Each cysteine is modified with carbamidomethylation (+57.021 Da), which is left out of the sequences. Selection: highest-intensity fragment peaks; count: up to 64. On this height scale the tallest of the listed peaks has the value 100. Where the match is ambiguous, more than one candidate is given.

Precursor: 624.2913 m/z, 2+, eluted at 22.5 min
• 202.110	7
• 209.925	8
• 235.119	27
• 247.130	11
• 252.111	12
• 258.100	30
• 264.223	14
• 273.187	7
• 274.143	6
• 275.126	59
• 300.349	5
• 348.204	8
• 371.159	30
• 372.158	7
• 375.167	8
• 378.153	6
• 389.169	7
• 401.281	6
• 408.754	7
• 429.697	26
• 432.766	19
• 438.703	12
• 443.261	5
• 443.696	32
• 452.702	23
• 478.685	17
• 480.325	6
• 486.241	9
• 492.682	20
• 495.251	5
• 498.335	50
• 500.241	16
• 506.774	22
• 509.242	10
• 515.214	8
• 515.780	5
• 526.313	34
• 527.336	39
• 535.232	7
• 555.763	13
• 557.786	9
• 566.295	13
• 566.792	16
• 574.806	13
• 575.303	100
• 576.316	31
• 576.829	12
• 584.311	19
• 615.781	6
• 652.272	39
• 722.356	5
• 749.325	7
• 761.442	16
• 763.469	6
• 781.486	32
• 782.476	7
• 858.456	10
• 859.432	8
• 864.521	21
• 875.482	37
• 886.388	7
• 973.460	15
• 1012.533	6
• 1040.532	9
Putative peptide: HHNHGS(ph)PHLK(+4)
Conf.: almost certain, 99%
PTMs: phosphorylation on S6 and a SILAC label on K10 | Chemical formula: C50H71[2H]4N20O16P | Calculated mass: 1246.5659 Da | Share of listed intensity explained: 53% | Cleavages seen: 7 of 9 | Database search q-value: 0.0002 | Source protein: Cyclin-L1 (CCNL1, Q9UK58) | Residues: 440-449 | Organism: Homo sapiens
Peak assignments:
precursor-98(2+)	575.303
b2	275.126
y4	498.335
b6-98	652.272
y8-98	875.482
b8-98(2+)	443.696
b3-18	371.159
internal-PH	235.119
y9-98(2+)	506.774
b8(2+)	492.682
y7-98	761.442
b9-98(2+)	500.241
y8	973.460
y2	264.223
y9(2+)	555.763
internal-HN	252.111
a2	247.130
internal-PHL	348.204
b7-98(2+)	375.167
b7-98	749.325
b3	389.169
b8-98	886.388
y3	401.281
y9-98	1012.533
y4-18	480.325
precursor-17(2+)	615.781
y6	722.356

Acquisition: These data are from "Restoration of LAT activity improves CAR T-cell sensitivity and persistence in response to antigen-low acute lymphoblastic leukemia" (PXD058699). The origin of the sample is Homo sapiens. The sample: strain: Jurkat (CD22BBz CAR clone) co-incubated with NALM6; material: cells; time: 15 min co-incubation; extract: phosphopeptides (TiO2 and Fe-NTA enrichment); fraction: high pH fraction 11. Protein cleavage by trypsin. These are HCD spectra acquired on Q Exactive HF-X.